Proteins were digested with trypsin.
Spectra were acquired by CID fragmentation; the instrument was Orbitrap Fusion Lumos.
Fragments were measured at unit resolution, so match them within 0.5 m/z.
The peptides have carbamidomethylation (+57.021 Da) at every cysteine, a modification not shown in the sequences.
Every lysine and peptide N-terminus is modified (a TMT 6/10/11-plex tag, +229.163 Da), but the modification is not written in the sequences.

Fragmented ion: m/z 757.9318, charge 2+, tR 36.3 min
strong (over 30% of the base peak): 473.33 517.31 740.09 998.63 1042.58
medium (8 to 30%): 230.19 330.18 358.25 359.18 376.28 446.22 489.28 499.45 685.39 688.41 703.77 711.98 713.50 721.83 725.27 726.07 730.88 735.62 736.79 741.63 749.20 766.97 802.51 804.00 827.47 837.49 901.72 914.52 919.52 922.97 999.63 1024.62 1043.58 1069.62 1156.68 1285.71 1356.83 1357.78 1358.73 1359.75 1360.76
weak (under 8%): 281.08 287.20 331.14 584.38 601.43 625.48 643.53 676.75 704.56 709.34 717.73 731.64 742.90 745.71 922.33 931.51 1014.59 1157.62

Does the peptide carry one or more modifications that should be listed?
Modifications to report: none.

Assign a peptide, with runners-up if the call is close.
ESAPVNSQPK (99%)

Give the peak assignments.
358.25 = y1-H2O, 376.28 = y1, 446.22 = b2, 473.33 = y2, 489.28 = a3, 517.31 = b3, 584.38 = y3-NH3, 601.43 = y3, 685.39 = a5, 688.41 = y4, 713.50 = b5, 749.20 = parent-H2O 2+, 802.51 = y5, 827.47 = b6, 914.52 = b7, 998.63 = y7, 999.63 = y7 M+1, 1014.59 = a8, 1024.62 = b8-H2O, 1042.58 = b8, 1043.58 = b8 M+1, 1069.62 = y8, 1156.68 = y9, 1157.62 = y9 M+1